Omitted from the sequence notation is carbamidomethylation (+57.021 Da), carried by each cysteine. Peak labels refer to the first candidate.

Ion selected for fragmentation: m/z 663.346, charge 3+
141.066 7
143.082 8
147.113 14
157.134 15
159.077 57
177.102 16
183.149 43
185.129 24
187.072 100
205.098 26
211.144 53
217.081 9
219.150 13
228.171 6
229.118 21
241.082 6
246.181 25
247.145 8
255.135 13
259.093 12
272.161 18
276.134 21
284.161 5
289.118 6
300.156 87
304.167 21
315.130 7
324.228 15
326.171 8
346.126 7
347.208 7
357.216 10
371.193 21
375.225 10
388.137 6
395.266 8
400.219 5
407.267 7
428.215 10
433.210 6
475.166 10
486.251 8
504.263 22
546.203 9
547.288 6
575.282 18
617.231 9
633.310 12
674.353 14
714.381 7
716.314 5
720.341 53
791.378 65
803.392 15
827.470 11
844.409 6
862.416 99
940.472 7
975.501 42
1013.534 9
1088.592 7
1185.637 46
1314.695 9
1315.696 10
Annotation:
| m/z | ion |
|---|---|
| 147.113 | y1 |
| 246.181 | y2 |
| 375.225 | y3 |
| 504.263 | y4 |
| 633.310 | y5 |
| 720.341 | y6 |
| 791.378 | y7 |
| 862.416 | y8 |
| 975.501 | y9 |
| 1088.592 | y10 |
| 1185.637 | y11 |
| 187.072 | b2 |
| 300.156 | b3 |
| 371.193 | b4 |
| 428.215 | b5 |
| 575.282 | b6 |
| 674.353 | b7 |
| 803.392 | b8 |
| 1013.534 | b10 |
| 228.171 | y2-H2O |
| 357.216 | y3-H2O |
| 844.409 | y8-H2O |
| 159.077 | a2 |
| 272.161 | a3 |
| 400.219 | a5 |
| 547.288 | a6 |
| 143.082 | AA internal |
| 157.134 | AL-CO internal |
| 177.102 | GF-CO internal |
| 183.149 | PL-CO internal |
| 185.129 | AL internal |
| 205.098 | GF internal |
| 211.144 | PL internal |
| 217.081 | SE internal |
| 219.150 | FV-CO internal |
| 229.118 | VE internal |
| 241.082 | EE-H2O internal |
| 247.145 | FV internal |
| 259.093 | EE internal |
| 276.134 | AGF internal |
| 304.167 | GFV internal |
| 324.228 | PLI internal |
| 326.171 | VEP internal |
| 346.126 | SEE internal |
| 388.137 | EEE internal |
| 395.266 | PLIA internal |
| 433.210 | GFVE internal |
| 475.166 | SEEE internal |
Rank 1: DALAGFVEPLIAASEEEVK 99%
Bonds covered: 17 of 18
Neutral mass: 1987.016 Da
Stretches of unproven order: D1-A2

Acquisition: Organism(s): Microbacterium sp. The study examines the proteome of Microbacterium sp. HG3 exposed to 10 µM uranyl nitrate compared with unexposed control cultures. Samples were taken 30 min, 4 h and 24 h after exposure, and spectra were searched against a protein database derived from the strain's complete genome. Experimental condition: strain: HG3. Enzymatic digestion was performed using trypsin. Tandem mass spectra were obtained on Q Exactive HF.